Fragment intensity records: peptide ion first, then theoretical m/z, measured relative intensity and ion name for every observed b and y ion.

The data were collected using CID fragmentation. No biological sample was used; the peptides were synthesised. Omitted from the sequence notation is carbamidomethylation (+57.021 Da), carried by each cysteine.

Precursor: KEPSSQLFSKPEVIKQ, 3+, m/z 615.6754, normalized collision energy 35
194.6314: 2 y3++ | 221.6185: 2 b4++
258.1448: 5 b2 | 275.1714: 4 y2
329.1638: 1 b6++ | 355.1976: 2 b3
357.2133: 3 y6++ | 388.2554: 2 y3
421.2607: 3 y7++ | 442.2296: 3 b4
459.2400: 1 b8++ | 464.7767: 2 y8++
487.3239: 4 y4 | 502.7560: 3 b9++
529.2617: 4 b5 | 538.3110: 4 y9++
566.8035: 18 b10++ | 594.8530: 14 y10++
657.3203: 5 b6 | 658.8823: 3 y11++
679.8512: 4 b12++ | 702.3983: 3 y12++
713.4192: 18 y6 | 729.3854: 10 b13++
745.9143: 4 y13++ | 770.4043: 7 b7
785.9274: 63 b14++ | 794.4407: 100 y14++
841.5142: 28 y7 | 849.9749: 85 b15++
858.9620: 40 y15++ | 917.4727: 6 b8
928.5462: 3 y8 | 1004.5048: 5 b9
1075.6146: 2 y9 | 1132.5997: 2 b10

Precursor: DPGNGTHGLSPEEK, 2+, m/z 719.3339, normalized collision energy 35
276.1554: 2 y2 | 502.2508: 4 y4
584.7833: 1 y11++ | 589.2828: 4 y5
613.2940: 8 y12++ | 661.8204: 100 y13++
679.2794: 3 b7 | 702.3668: 2 y6
759.3883: 3 y7 | 849.3849: 3 b9
896.4472: 3 y8 | 936.4170: 3 b10
1054.5164: 1 y10 | 1162.5123: 2 b12
1291.5549: 1 b13

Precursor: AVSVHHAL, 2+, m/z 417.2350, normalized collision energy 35
132.1019: 5 y1 | 171.1128: 25 b2
203.1390: 8 y2 | 258.1448: 7 b3
288.6663: 2 y5++ | 316.1692: 4 b6++
332.1823: 84 y6++ | 340.1979: 10 y3
351.6877: 49 b7++ | 357.2133: 2 b4
381.7165: 18 y7++ | 477.2568: 19 y4
494.2722: 4 b5 | 576.3253: 11 y5
631.3311: 10 b6 | 663.3573: 100 y6
702.3682: 10 b7

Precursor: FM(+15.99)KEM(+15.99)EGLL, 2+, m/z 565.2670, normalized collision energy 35
245.1860: 4 y2 | 276.6280: 3 b4++
295.1111: 9 b2 | 302.2074: 2 y3
350.1457: 3 b5++ | 414.6670: 5 b6++
423.2061: 5 b3 | 431.2500: 3 y4
443.1777: 7 b7++ | 491.7328: 13 y8++
499.7197: 100 b8++ | 552.2487: 12 b4
578.2854: 2 y5 | 699.2841: 10 b5
707.3280: 2 y6 | 828.3267: 9 b6
835.4230: 39 y7 | 885.3481: 11 b7
982.4584: 3 y8 | 998.4322: 9 b8

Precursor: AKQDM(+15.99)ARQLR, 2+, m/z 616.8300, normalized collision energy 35
175.1190: 1 y1 | 288.2030: 8 y2
416.2616: 23 y3 | 443.2249: 2 b4
453.2347: 1 y7++ | 473.2322: 7 b8++
517.2640: 100 y8++ | 529.7742: 2 b9++
572.3627: 16 y4 | 581.3115: 16 y9++
590.2603: 3 b5 | 817.3985: 2 b7
945.4571: 9 b8 | 1033.5208: 12 y8

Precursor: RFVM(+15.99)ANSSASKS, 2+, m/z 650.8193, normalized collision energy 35
234.1448: 6 y2 | 321.1768: 9 y3
368.1840: 3 b6++ | 403.2452: 9 b3
411.7000: 6 b7++ | 479.2460: 6 y5
490.7346: 3 b9++ | 534.2505: 6 b10++
550.2806: 6 b4 | 566.2780: 6 y6
572.7688: 3 y11++ | 598.2980: 12 b11++
621.3177: 12 b5 | 735.3607: 18 b6
822.3927: 9 b7 | 909.4247: 21 b8
980.4619: 82 b9 | 1067.4939: 100 b10

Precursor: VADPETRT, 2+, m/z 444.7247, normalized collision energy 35
171.1128: 32 b2 | 276.1666: 2 y2
286.1397: 63 b3 | 302.1585: 18 y5++
359.6719: 62 y6++ | 377.2143: 5 y3
383.1925: 1 b4 | 385.1956: 23 b7++
395.1905: 2 y7++ | 506.2569: 3 y4
512.2351: 2 b5 | 603.3097: 100 y5
613.2828: 2 b6 | 718.3366: 81 y6
769.3839: 3 b7 | 789.3737: 8 y7

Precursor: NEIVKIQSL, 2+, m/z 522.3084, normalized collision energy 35
219.1339: 15 y2 | 244.0928: 45 b2
347.1925: 3 y3 | 357.1768: 72 b3
400.7657: 3 y7++ | 413.2451: 2 b7++
456.2453: 33 b4 | 460.2766: 7 y4
465.2870: 4 y8++ | 584.3402: 2 b5
588.3715: 41 y5 | 687.4399: 100 y6
697.4243: 7 b6 | 800.5240: 83 y7
825.4828: 24 b7 | 912.5149: 3 b8

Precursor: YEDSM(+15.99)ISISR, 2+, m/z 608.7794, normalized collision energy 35
262.1510: 18 y2 | 293.1132: 28 b2
375.2350: 13 y3 | 408.1401: 10 b3
462.2671: 51 y4 | 462.7264: 8 y8++
495.1722: 4 b4 | 527.2477: 2 y9++
575.3511: 26 y5 | 642.2076: 10 b5
722.3865: 9 y6 | 755.2916: 19 b6
809.4186: 20 y7 | 842.3237: 7 b7
924.4455: 100 y8 | 955.4077: 8 b8
1042.4397: 2 b9 | 1053.4882: 4 y9

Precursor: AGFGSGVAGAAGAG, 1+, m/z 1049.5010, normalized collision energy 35
403.1936: 1 y6 | 474.2307: 10 y7
573.2991: 2 y8 | 576.2776: 5 b7
630.3206: 4 y9 | 647.3148: 14 b8
704.3362: 6 b9 | 717.3526: 2 y10
774.3741: 10 y11 | 775.3734: 28 b10
846.4105: 54 b11 | 903.4319: 23 b12
921.4424: 9 y12 | 974.4690: 100 b13
978.4639: 1 y13

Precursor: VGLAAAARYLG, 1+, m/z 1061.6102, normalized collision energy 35
412.2554: 6 b5 | 483.2926: 16 b6
508.2878: 6 y4 | 554.3297: 10 b7
579.3250: 6 y5 | 650.3621: 16 y6
710.4308: 100 b8 | 721.3992: 18 y7
792.4363: 8 y8 | 873.4941: 56 b9
905.5203: 7 y9 | 962.5418: 8 y10
986.5782: 63 b10

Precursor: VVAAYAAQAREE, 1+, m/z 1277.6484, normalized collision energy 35
433.2041: 3 y3 | 504.2412: 11 y4
575.3188: 14 b6 | 632.2998: 5 y5
646.3559: 10 b7 | 703.3369: 14 y6
774.3741: 27 y7 | 845.4516: 14 b9
937.4374: 12 y8 | 1001.5527: 76 b10
1008.4745: 15 y9 | 1079.5116: 9 y10
1130.5953: 100 b11 | 1178.5801: 3 y11